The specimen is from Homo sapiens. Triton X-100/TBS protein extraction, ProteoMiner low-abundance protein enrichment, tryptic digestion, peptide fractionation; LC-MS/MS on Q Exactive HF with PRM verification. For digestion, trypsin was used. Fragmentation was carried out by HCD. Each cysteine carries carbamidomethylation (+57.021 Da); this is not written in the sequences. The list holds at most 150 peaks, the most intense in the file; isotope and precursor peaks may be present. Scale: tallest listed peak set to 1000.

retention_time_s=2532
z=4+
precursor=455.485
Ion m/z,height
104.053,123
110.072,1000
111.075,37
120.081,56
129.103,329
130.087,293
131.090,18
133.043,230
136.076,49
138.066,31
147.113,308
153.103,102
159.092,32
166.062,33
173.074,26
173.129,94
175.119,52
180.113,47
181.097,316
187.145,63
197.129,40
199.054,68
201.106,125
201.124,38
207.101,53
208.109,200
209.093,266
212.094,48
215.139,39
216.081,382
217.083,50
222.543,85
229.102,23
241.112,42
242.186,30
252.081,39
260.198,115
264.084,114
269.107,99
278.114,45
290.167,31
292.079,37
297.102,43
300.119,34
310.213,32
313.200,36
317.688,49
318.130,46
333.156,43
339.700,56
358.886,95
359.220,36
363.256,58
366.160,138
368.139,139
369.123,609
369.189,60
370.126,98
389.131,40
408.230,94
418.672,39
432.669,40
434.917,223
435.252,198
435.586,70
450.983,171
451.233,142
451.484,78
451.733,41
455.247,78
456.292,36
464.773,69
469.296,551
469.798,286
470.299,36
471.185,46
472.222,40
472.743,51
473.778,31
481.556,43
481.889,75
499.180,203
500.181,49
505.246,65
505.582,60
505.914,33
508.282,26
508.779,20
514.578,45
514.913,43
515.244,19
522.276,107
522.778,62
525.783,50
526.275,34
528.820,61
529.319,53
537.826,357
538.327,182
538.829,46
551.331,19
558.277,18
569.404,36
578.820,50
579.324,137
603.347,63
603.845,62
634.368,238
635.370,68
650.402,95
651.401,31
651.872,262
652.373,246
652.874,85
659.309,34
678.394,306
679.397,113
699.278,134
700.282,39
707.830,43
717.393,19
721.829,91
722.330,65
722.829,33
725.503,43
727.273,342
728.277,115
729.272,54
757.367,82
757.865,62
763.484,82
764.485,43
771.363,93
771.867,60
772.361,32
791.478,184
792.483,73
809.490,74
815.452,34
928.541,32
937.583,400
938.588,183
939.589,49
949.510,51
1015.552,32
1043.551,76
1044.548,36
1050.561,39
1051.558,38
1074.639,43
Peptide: QPCMPMHPDRPLVIK (almost certain)
PTMs: only the fixed ones; Formula: C79H131N23O20S3; Monoisotopic mass: 1817.9103 Da; Matched intensity: 67%; Backbone bonds with an ion: 9 of 14; Source protein: Signal transducer and activator of transcription 3 (STAT3, P40763); Location: 326-340; Protein's organism: Homo sapiens; Neutral mass: 1817.911 Da; Residues whose order the peaks leave open: Q1-C3, P8-D9, P11-V13
Peaks accounted for: 104.053 is M immonium | 110.072 is H immonium | 111.075 is H immonium isotope | 129.103 is y1-H2O | 130.087 is y1-NH3 | 131.090 is y1-NH3 isotope | 133.043 is C(cam) immonium | 147.113 is y1 | 201.106 is int MP-CO | 208.109 is b2-H2O | 209.093 is b2-NH3 | 229.102 is int MP | 241.112 is int MH-CO | 242.186 is y2-H2O | 260.198 is y2 | 264.084 is int CM-CO | 269.107 is int MH | 292.079 is int CM | 310.213 is int PLV | 313.200 is y8(3+) | 358.886 is y9(3+) | 359.220 is y9(3+) isotope | 363.256 is y6(2+) | 366.160 is int PMH | 368.139 is b3-H2O | 369.123 is b3-NH3 | 369.189 is int PDR | 370.126 is b3-NH3 isotope | 389.131 is int PCM | 432.669 is b7-H2O(2+) | 434.917 is y11(3+) | 435.252 is y11(3+) isotope | 435.586 is y11(3+) 2nd isotope | 450.983 is parent-H2O(4+) | 451.233 is parent-NH3(4+) | 451.484 is parent-NH3(4+) isotope | 451.733 is parent-NH3(4+) 2nd isotope | 469.296 is y8(2+) | 469.798 is y8(2+) isotope | 470.299 is y8(2+) 2nd isotope | 499.180 is b4-H2O | 500.181 is b4-H2O isotope | 528.820 is y9-H2O(2+) | 529.319 is y9-H2O(2+) isotope | 537.826 is y9(2+) | 538.327 is y9(2+) isotope | 538.829 is y9(2+) 2nd isotope | 558.277 is b14(3+) | 569.404 is y5 | 579.324 is int PDRPL | 603.347 is y10(2+) | 603.845 is y10(2+) isotope | 651.872 is y11(2+) | 652.373 is y11(2+) isotope | 652.874 is y11(2+) 2nd isotope | 678.394 is int PDRPLV | 679.397 is int PDRPLV isotope | 717.393 is y12(2+) | 721.829 is b12-H2O(2+) | 722.330 is b12-H2O(2+) isotope | 722.829 is b12-H2O(2+) 2nd isotope | 725.503 is y6 | 727.273 is b6-H2O | 728.277 is b6-H2O isotope | 771.363 is b13-H2O(2+) | 771.867 is b13-H2O(2+) isotope | 937.583 is y8 | 938.588 is y8 isotope | 939.589 is y8 2nd isotope | 1074.639 is y9